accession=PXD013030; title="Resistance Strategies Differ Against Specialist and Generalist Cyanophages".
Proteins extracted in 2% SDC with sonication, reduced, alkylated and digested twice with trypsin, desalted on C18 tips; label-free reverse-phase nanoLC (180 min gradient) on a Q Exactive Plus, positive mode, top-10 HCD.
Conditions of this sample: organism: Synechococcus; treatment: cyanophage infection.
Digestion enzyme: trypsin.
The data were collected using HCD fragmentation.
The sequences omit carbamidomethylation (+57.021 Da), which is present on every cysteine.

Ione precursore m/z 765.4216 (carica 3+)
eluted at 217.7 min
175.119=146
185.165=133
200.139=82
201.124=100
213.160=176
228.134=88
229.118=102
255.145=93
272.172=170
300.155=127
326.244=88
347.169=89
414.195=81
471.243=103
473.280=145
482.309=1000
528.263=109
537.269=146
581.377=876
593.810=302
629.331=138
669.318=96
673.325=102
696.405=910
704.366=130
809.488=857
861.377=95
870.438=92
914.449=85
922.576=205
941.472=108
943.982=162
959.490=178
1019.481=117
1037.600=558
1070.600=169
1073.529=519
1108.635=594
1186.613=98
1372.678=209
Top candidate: IVLM(ox)SSGPSANIADIIDVPLPR
Assignment confidence: 0.99
Molecular formula: C101H172N26O32S | Theoretical neutral mass: 2293.2352 Da | Intensity explained: 84% | Bonds covered: 15 of 21 | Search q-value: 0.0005 | Precursor neutral mass: 2293.243 Da
Peak labels:
m/z 175.119: y1
m/z 272.172: y2
m/z 482.309: y4
m/z 581.377: y5
m/z 696.405: y6
m/z 809.488: y7
m/z 922.576: y8
m/z 1037.600: y9
m/z 1108.635: y10
m/z 213.160: b2
m/z 326.244: b3
m/z 473.280: b4
m/z 704.366: b7
m/z 959.490: b10
m/z 1073.529: b11
m/z 1186.613: b12
m/z 1372.678: b14
m/z 255.145: y2-NH3
m/z 629.331: b6-H2O
m/z 870.438: b9-H2O
m/z 941.472: b10-H2O
m/z 185.165: a2
m/z 200.139: internal-NI-CO
m/z 201.124: internal-DI-CO
m/z 228.134: internal-NI
m/z 229.118: internal-DI
m/z 300.155: internal-IAD
m/z 414.195: internal-NIAD